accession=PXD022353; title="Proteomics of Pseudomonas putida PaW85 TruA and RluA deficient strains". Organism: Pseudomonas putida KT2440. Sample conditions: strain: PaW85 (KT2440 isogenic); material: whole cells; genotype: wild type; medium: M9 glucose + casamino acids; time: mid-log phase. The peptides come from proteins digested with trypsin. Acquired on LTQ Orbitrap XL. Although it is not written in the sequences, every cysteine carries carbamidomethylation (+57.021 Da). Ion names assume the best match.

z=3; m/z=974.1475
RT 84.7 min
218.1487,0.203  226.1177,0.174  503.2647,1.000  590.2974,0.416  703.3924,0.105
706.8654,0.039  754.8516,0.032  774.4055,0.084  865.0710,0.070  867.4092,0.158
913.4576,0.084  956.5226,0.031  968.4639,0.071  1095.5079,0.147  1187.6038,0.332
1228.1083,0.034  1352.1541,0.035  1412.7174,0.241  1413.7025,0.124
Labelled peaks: y2 +AK = 218.1487, y7 = 703.3924, y11 = 1187.6038, y13 +PQ = 1412.7174, y13^2 = 706.8654, y17^2 = 913.4576, y23^2 = 1228.1083, b10 = 1095.5079, b14^2 = 754.8516, b16^2 +PQ = 867.4092, b25^2 = 1352.1541, parent-17^3 = 968.4639, int. PQ = 226.1177
Possible identities:
#1 SLQHGSDNQKPQTSPQPQVCGSIIDAK: 0.60
Measured neutral mass: 2919.421 Da